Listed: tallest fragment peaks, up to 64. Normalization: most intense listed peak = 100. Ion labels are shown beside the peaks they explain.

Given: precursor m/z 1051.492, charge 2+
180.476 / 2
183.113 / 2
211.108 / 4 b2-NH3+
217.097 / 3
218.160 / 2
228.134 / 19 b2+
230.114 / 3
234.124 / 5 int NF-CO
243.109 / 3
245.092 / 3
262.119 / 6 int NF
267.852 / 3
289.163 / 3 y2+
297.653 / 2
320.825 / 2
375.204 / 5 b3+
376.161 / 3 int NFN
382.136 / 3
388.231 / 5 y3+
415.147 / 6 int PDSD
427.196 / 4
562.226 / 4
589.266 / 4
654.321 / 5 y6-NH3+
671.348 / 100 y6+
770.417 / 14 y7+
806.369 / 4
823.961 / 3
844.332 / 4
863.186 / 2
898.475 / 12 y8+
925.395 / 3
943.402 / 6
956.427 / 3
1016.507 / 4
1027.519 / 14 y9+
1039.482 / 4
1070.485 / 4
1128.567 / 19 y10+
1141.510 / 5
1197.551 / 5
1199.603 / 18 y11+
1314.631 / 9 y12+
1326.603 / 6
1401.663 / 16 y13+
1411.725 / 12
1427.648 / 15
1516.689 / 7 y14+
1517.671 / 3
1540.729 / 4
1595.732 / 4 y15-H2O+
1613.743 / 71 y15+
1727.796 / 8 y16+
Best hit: LNFNPDSDATEQVPGEVNR
Confidence in the match: 0.99
PTMs: none
Calculated mass: 2100.9712 Da
Matched intensity: 74%
Bonds covered: 14 of 18
Protein: SIT4-associating protein SAP185 (SAP185, P40856)
Protein's organism: Saccharomyces cerevisiae
Neutral mass: 2100.969 Da

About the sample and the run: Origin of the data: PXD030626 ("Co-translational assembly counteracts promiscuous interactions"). The sample under study is from Saccharomyces cerevisiae. The study asks whether structural motifs in yeast nucleoporins drive co-translational assembly of nuclear pore subcomplexes. Quantitative mass spectrometry of StrepII-tagged Nsp1 pull-downs compared complex composition between Nup57 wild-type and Nup57 mutant strains (alpha-beta domain deletion and CCS1 chimeras with Nup82). Sample details: material: affinity pull-down eluate. The enzyme used for digestion was trypsin. The spectra were recorded on Orbitrap Fusion Lumos. Charge deconvolution was applied to those fragments whose charge was readable.